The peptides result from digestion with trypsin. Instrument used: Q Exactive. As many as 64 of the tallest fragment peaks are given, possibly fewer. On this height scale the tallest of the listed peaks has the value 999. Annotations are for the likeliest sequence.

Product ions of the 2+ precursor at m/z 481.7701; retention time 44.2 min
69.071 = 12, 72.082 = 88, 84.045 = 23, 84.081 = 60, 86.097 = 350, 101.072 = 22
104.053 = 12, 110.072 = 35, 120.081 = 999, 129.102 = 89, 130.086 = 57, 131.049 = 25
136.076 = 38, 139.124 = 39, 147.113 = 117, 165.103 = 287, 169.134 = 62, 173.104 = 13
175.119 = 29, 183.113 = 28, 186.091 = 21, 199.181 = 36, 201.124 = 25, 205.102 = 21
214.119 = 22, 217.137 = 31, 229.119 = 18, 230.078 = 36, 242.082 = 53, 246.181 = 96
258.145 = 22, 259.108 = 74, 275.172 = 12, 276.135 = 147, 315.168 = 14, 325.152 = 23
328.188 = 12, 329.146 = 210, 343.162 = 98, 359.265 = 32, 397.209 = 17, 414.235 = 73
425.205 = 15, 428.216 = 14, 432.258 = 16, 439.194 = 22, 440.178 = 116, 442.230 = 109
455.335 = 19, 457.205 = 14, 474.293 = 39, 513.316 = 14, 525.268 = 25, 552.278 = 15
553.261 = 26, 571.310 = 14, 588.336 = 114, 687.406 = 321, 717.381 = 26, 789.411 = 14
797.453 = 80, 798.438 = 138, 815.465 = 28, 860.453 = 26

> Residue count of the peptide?
It has 8 residues.

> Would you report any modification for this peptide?
No.

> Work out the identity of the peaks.
147.11 is y1, 246.18 is y2, 359.27 is y3, 474.29 is y4, 588.34 is y5, 687.41 is y6, 815.47 is y7, 276.14 is b2, 129.10 is y1-H2O, 130.09 is y1-NH3, 571.31 is y5-NH3, 797.45 is y7-H2O, 798.44 is y7-NH3, 259.11 is b2-NH3, 201.12 is int(DI-CO), 214.12 is int(VN), 229.12 is int(DI), 230.08 is int(ND), 328.19 is int(DIV), 329.15 is int(VND), 343.16 is int(NDI), 442.23 is int(VNDI), 457.21 is int(QVND), 72.08 is V immonium, 84.05 is Q-NH3 immonium, 84.08 is K-NH3 immonium, 86.10 is L/I immonium, 101.07 is Q immonium, 120.08 is F immonium

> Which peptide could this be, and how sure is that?
FQVNDIVK [99%]